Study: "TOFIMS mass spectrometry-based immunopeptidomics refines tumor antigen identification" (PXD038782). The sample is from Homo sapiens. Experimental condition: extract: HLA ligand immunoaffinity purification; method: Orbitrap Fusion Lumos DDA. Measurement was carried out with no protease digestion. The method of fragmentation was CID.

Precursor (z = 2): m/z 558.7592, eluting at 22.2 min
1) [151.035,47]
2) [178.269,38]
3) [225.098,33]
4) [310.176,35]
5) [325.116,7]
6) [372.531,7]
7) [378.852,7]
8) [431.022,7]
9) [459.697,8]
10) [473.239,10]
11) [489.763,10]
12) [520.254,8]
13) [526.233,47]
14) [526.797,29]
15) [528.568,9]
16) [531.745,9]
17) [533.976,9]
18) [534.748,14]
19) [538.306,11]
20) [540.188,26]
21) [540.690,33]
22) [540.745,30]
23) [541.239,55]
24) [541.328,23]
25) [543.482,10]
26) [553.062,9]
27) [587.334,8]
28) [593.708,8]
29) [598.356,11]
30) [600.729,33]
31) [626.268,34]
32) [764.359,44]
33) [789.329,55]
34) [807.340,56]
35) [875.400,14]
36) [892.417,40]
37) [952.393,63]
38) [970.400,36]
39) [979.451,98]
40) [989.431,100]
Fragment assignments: 310.18 = y2, 473.24 = y3, 764.36 = y6, 892.42 = y7, 979.45 = y8, 225.10 = b2, 807.34 = b7, 970.40 = b8, 626.27 = b6-H2O, 789.33 = b7-H2O, 952.39 = b8-H2O
Possible peptides:
#1 HSQSGFYYK	0.99
Modifications: none; Mass error: +0.2 ppm; Backbone bonds with an ion: 6 of 8; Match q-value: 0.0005; From protein: Nucleolar protein 10 (NOL10, Q9BSC4); Location: 122-130; Protein's organism: Homo sapiens; Precursor neutral mass: 1115.504 Da